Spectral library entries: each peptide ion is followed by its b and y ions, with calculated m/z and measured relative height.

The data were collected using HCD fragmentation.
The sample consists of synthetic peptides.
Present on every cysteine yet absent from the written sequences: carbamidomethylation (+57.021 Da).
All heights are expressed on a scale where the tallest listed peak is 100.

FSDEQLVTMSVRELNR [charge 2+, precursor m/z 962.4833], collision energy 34
<peak mz="175.119" i="41"/> [y1] <peak mz="350.135" i="15"/> [b3] <peak mz="402.246" i="17"/> [y3] <peak mz="479.177" i="11"/> [b4] <peak mz="531.289" i="13"/> [y4] <peak mz="607.236" i="11"/> [b5] <peak mz="723.398" i="29"/> [y12++] <peak mz="787.920" i="100"/> [y13++] <peak mz="888.949" i="9"/> [y15++] <peak mz="1204.647" i="8"/> [y10]
<peak mz="1749.848" i="9"/> [b15]

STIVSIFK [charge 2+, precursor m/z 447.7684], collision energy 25
<peak mz="147.113" i="5"/> [y1] <peak mz="189.087" i="42"/> [b2] <peak mz="294.181" i="14"/> [y2] <peak mz="297.186" i="1"/> [y5++] <peak mz="302.171" i="7"/> [b3] <peak mz="353.729" i="11"/> [y6++] <peak mz="401.239" i="2"/> [b4] <peak mz="404.252" i="4"/> [y7++] <peak mz="407.265" i="4"/> [y3] <peak mz="488.271" i="1"/> [b5]
<peak mz="494.297" i="37"/> [y4] <peak mz="593.366" i="83"/> [y5] <peak mz="706.450" i="100"/> [y6] <peak mz="807.497" i="4"/> [y7]

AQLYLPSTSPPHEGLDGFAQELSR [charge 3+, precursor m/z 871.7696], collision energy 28
<peak mz="175.119" i="3"/> [y1] <peak mz="200.103" i="34"/> [b2] <peak mz="313.187" i="29"/> [b3] <peak mz="476.250" i="15"/> [b4] <peak mz="589.334" i="9"/> [b5] <peak mz="703.373" i="2"/> [y6] <peak mz="729.852" i="3"/> [y13++] <peak mz="778.379" i="1"/> [y14++] <peak mz="826.905" i="35"/> [y15++] <peak mz="850.442" i="1"/> [y7]
<peak mz="870.421" i="7"/> [y16++] <peak mz="907.463" i="9"/> [y8] <peak mz="920.945" i="2"/> [y17++] <peak mz="964.461" i="3"/> [y18++] <peak mz="991.486" i="1"/> [b19++] <peak mz="1012.987" i="100"/> [y19++] <peak mz="1022.490" i="4"/> [y9] <peak mz="1069.529" i="18"/> [y20++] <peak mz="1135.574" i="1"/> [y10] <peak mz="1151.061" i="13"/> [y21++]
<peak mz="1192.596" i="6"/> [y11] <peak mz="1207.603" i="9"/> [y22++] <peak mz="1321.638" i="2"/> [y12] <peak mz="1555.750" i="2"/> [y14] <peak mz="1652.803" i="3"/> [y15]

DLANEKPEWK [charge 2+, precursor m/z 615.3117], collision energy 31
<peak mz="147.113" i="48"/> [y1] <peak mz="229.118" i="100"/> [b2] <peak mz="300.155" i="11"/> [b3] <peak mz="333.192" i="31"/> [y2] <peak mz="501.256" i="29"/> [y8++] <peak mz="557.798" i="8"/> [y9++] <peak mz="559.287" i="52"/> [y4] <peak mz="687.382" i="12"/> [y5] <peak mz="816.425" i="16"/> [y6] <peak mz="897.431" i="11"/> [b8]
<peak mz="930.468" i="30"/> [y7] <peak mz="1001.505" i="24"/> [y8]

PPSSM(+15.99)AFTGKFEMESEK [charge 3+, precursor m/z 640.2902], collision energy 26
<peak mz="147.113" i="27"/> [y1] <peak mz="363.187" i="19"/> [y3] <peak mz="450.194" i="6"/> [y7++] <peak mz="542.753" i="5"/> [y9++] <peak mz="584.279" i="8"/> [b11++] <peak mz="587.249" i="21"/> [b6] <peak mz="593.276" i="8"/> [y10++] <peak mz="623.271" i="27"/> [y5] <peak mz="648.800" i="8"/> [b12++] <peak mz="734.318" i="9"/> [b7]
<peak mz="752.313" i="20"/> [y6] <peak mz="778.842" i="8"/> [b14++] <peak mz="862.879" i="35"/> [y15++] <peak mz="892.387" i="7"/> [b9] <peak mz="899.382" i="68"/> [y7] <peak mz="911.405" i="100"/> [y16++] <peak mz="1020.482" i="8"/> [b10] <peak mz="1084.498" i="8"/> [y9] <peak mz="1185.546" i="16"/> [y10]

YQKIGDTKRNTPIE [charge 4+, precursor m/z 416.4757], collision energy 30
<peak mz="148.060" i="100"/> [y1] <peak mz="261.145" i="2"/> [y2] <peak mz="292.129" i="29"/> [b2] <peak mz="353.182" i="2"/> [b6++] <peak mz="364.205" i="2"/> [b9+++] <peak mz="402.219" i="10"/> [b10+++] <peak mz="415.226" i="2"/> [y11+++] <peak mz="420.224" i="4"/> [b3] <peak mz="435.902" i="11"/> [b11+++] <peak mz="468.253" i="25"/> [b12+++]
<peak mz="479.769" i="3"/> [y8++] <peak mz="505.947" i="1"/> [b13+++] <peak mz="533.308" i="8"/> [b4] <peak mz="565.794" i="3"/> [y10++] <peak mz="590.330" i="7"/> [b5] <peak mz="602.825" i="6"/> [b10++] <peak mz="622.336" i="2"/> [y11++] <peak mz="653.349" i="10"/> [b11++] <peak mz="701.875" i="1"/> [b12++] <peak mz="705.357" i="10"/> [b6]

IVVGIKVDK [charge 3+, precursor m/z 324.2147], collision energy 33
<peak mz="147.113" i="29"/> [y1] <peak mz="213.160" i="15"/> [b2] <peak mz="245.155" i="3"/> [y4++] <peak mz="262.140" i="49"/> [y2] <peak mz="301.697" i="4"/> [y5++] <peak mz="330.208" i="15"/> [y6++] <peak mz="361.208" i="58"/> [y3] <peak mz="369.250" i="7"/> [b4] <peak mz="379.742" i="18"/> [y7++] <peak mz="489.303" i="58"/> [y4]
<peak mz="602.387" i="11"/> [y5] <peak mz="659.409" i="100"/> [y6] <peak mz="758.477" i="21"/> [y7]

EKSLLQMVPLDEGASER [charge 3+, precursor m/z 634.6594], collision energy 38
<peak mz="175.119" i="18"/> [y1] <peak mz="258.145" i="8"/> [b2] <peak mz="304.162" i="2"/> [y2] <peak mz="345.177" i="2"/> [b3] <peak mz="350.205" i="1"/> [b6++] <peak mz="391.194" i="5"/> [y3] <peak mz="458.261" i="2"/> [b4] <peak mz="462.231" i="5"/> [y4] <peak mz="487.233" i="9"/> [y9++] <peak mz="519.252" i="36"/> [y5]
<peak mz="571.345" i="3"/> [b5] <peak mz="648.295" i="44"/> [y6] <peak mz="699.404" i="11"/> [b6] <peak mz="763.322" i="50"/> [y7] <peak mz="830.444" i="10"/> [b7] <peak mz="876.406" i="22"/> [y8] <peak mz="929.512" i="3"/> [b8] <peak mz="973.458" i="100"/> [y9] <peak mz="1072.527" i="3"/> [y10] <peak mz="1203.567" i="2"/> [y11]

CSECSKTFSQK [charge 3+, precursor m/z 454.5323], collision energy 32
<peak mz="147.113" i="74"/> [y1] <peak mz="362.203" i="30"/> [y3] <peak mz="377.113" i="30"/> [b3] <peak mz="493.242" i="71"/> [y8++] <peak mz="509.272" i="34"/> [y4] <peak mz="557.763" i="28"/> [y9++] <peak mz="601.280" i="100"/> [y10++] <peak mz="610.320" i="53"/> [y5]

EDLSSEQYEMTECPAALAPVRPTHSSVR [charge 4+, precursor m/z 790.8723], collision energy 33
<peak mz="175.119" i="6"/> [y1] <peak mz="245.077" i="8"/> [b2] <peak mz="358.161" i="4"/> [b3] <peak mz="445.193" i="2"/> [b4] <peak mz="520.299" i="9"/> [y15+++] <peak mz="532.225" i="2"/> [b5] <peak mz="568.320" i="16"/> [y10++] <peak mz="573.642" i="5"/> [y16+++] <peak mz="585.310" i="1"/> [y5] <peak mz="603.839" i="16"/> [y11++]
<peak mz="660.381" i="20"/> [y12++] <peak mz="661.268" i="1"/> [b6] <peak mz="695.899" i="26"/> [y13++] <peak mz="731.418" i="17"/> [y14++] <peak mz="779.944" i="100"/> [y15++] <peak mz="783.411" i="3"/> [y7] <peak mz="789.326" i="3"/> [b7] <peak mz="791.388" i="51"/> [y21+++] <peak mz="859.960" i="29"/> [y16++] <peak mz="924.481" i="16"/> [y17++]
<peak mz="952.389" i="3"/> [b8] <peak mz="975.005" i="12"/> [y18++] <peak mz="1040.525" i="9"/> [y19++] <peak mz="1081.432" i="4"/> [b9] <peak mz="1105.046" i="4"/> [y20++] <peak mz="1186.578" i="3"/> [y21++]

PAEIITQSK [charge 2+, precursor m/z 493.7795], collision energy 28
<peak mz="147.113" i="13"/> [y1] <peak mz="169.097" i="69"/> [b2] <peak mz="234.145" i="16"/> [y2] <peak mz="298.140" i="63"/> [b3] <peak mz="362.203" i="9"/> [y3] <peak mz="411.224" i="37"/> [b4] <peak mz="463.251" i="42"/> [y4] <peak mz="524.308" i="10"/> [b5] <peak mz="576.335" i="62"/> [y5] <peak mz="625.356" i="6"/> [b6]
<peak mz="689.419" i="50"/> [y6] <peak mz="753.414" i="2"/> [b7] <peak mz="818.462" i="100"/> [y7] <peak mz="840.446" i="3"/> [b8] <peak mz="889.499" i="79"/> [y8]

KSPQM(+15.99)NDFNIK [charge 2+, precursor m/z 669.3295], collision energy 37
<peak mz="147.113" i="100"/> [y1] <peak mz="216.134" i="27"/> [b2] <peak mz="260.197" i="47"/> [y2] <peak mz="313.187" i="1"/> [b3] <peak mz="351.666" i="1"/> [b6++] <peak mz="374.240" i="31"/> [y3] <peak mz="409.179" i="7"/> [b7++] <peak mz="441.246" i="6"/> [b4] <peak mz="482.713" i="1"/> [b8++] <peak mz="513.240" i="4"/> [y8++]
<peak mz="521.308" i="46"/> [y4] <peak mz="561.766" i="54"/> [y9++] <peak mz="588.281" i="3"/> [b5] <peak mz="596.277" i="1"/> [b10++] <peak mz="605.282" i="6"/> [y10++] <peak mz="636.335" i="17"/> [y5] <peak mz="702.324" i="4"/> [b6] <peak mz="750.378" i="31"/> [y6] <peak mz="817.351" i="26"/> [b7] <peak mz="897.413" i="25"/> [y7]
<peak mz="964.419" i="11"/> [b8] <peak mz="1025.472" i="11"/> [y8] <peak mz="1078.462" i="20"/> [b9] <peak mz="1122.525" i="13"/> [y9] <peak mz="1191.546" i="1"/> [b10] <peak mz="1209.557" i="6"/> [y10]